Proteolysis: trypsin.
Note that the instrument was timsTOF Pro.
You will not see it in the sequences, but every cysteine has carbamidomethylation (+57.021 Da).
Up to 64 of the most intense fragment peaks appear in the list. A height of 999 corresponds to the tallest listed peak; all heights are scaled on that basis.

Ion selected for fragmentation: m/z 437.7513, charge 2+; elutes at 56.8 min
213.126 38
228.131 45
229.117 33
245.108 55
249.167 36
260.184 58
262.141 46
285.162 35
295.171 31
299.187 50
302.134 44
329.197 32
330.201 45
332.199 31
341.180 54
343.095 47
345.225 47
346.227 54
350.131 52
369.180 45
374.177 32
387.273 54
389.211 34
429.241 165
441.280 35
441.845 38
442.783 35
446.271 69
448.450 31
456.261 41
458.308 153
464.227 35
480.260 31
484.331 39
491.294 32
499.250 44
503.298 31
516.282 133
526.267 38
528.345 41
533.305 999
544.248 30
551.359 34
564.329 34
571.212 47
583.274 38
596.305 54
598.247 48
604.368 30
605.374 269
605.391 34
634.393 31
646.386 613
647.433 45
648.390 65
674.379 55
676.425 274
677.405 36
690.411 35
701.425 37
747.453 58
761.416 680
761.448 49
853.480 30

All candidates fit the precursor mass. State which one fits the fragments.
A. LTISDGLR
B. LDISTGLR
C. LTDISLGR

Pick B, LDISTGLR.

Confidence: very strong
Peak annotations:
229.117 b2
345.225 y3
429.241 b4
446.271 y4
516.282 y5-17
533.305 y5
646.386 y6
761.416 y7
Likely also present: EAAFAIVR [z=2] - y3 387.273, y4 458.308, y5 605.374, y7 747.453